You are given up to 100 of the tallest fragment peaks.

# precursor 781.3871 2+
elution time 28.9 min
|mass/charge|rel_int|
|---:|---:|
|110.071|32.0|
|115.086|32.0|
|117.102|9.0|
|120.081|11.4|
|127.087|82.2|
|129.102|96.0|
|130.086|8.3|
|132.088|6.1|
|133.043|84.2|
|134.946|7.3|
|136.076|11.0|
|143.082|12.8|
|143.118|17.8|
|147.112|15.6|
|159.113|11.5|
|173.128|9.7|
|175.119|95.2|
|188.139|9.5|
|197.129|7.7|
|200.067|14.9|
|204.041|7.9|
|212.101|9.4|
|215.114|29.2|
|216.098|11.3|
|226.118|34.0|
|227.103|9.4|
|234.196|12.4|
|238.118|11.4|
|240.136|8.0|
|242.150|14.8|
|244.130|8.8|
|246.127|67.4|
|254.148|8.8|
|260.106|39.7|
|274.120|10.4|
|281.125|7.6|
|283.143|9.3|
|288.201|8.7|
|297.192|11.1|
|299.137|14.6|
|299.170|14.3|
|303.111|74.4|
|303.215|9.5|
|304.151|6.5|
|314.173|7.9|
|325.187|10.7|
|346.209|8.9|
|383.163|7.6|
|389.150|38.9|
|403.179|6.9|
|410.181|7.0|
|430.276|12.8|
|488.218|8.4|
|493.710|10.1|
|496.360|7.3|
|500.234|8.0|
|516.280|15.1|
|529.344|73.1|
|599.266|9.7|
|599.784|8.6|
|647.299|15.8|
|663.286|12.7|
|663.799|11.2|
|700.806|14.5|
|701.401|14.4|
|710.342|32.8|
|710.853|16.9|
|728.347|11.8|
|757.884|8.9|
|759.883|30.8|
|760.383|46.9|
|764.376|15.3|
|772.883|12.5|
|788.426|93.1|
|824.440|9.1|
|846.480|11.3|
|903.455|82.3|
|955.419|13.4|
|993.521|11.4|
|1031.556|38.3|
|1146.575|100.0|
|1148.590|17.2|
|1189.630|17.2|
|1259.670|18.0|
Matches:
1. (carb)-VC(cam)IDKDSGDVAALR (secure, 99%)
Modified residues: carbamylation on the N-terminus and carbamidomethylation on C2
Chemical formula: C63H108N20O24S
Theoretical neutral mass: 1560.7566 Da
Mass error: +1.9 ppm
Explained intensity: 45%
Precursor neutral mass: 1560.760 Da
Ion assignments: 115.09 (a(1)), 133.04 (imm C(cam)), 143.08 (b(1)), 175.12 (y(1)), 242.15 (int(VAA)), 288.20 (y(2)), 303.11 (b(2)), 389.15 (int(C(cam)ID)), 430.28 (y(4)), 516.28 (y(10) 2+), 529.34 (y(5)), 701.40 (y(7)), 710.34 (y(13) 2+), 772.88 (precursor-NH3 2+), 788.43 (y(8)), 903.46 (y(9)), 1031.56 (y(10)), 1146.58 (y(11)), 1259.67 (y(12))

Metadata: Organism: Homo sapiens. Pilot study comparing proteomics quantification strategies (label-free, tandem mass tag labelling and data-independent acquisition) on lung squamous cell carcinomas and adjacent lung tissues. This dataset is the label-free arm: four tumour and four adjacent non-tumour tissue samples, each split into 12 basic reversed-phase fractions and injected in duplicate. Recorded for this sample: material: lung tissue; clinical group: lung squamous cell carcinoma tumor; method: label-free LC-MS/MS, Q Exactive, basic reversed-phase fractionation; fraction: bRPLC fraction 06. The enzyme used for digestion was trypsin. Frag. method: HCD.